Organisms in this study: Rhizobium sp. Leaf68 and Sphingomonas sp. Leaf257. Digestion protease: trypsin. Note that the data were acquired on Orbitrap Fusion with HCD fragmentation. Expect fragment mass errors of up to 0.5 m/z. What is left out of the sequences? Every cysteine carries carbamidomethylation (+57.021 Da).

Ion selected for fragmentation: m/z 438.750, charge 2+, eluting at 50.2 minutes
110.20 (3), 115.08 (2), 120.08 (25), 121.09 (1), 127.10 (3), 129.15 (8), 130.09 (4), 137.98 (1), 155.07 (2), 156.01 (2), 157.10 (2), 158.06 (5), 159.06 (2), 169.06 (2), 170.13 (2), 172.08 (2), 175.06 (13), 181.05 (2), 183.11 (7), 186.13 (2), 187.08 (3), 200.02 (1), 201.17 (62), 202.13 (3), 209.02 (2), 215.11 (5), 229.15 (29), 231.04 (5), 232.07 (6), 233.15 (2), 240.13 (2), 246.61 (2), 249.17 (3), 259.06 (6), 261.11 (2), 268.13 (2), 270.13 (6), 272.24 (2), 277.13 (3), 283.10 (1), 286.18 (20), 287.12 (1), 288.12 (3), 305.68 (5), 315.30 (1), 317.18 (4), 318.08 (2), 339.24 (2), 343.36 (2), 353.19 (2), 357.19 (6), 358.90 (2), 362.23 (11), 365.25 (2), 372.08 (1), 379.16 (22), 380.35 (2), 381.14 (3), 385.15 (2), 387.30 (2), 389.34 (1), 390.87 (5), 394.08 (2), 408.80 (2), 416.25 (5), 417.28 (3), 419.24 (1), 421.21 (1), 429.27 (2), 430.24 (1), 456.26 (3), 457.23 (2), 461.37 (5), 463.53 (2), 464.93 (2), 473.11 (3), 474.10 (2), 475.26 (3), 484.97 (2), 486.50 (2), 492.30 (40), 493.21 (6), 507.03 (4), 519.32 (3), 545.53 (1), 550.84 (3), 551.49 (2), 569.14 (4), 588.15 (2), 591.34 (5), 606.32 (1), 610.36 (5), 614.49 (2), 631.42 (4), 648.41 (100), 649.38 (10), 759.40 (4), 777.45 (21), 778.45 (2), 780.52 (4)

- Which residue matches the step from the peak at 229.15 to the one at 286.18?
  A residue mass of 57.02, that of glycine (G), matches the observed gap of 57.03.

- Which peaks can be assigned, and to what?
  120.08 -> F immonium, 158.06 -> y1-NH3, 175.06 -> y1, 201.17 -> a2, 215.11 -> y2-NH3, 229.15 -> b2, 232.07 -> y2, 286.18 -> b3, 362.23 -> y3-NH3, 379.16 -> y3, 380.35 -> y3 iso1, 475.26 -> y4-NH3, 492.30 -> y4, 493.21 -> y4 iso1, 591.34 -> y5, 648.41 -> y6, 649.38 -> y6 iso1, 759.40 -> y7-H2O, 777.45 -> y7, 778.45 -> y7 iso1

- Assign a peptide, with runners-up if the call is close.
  VEGVIFGR [secure, 99%]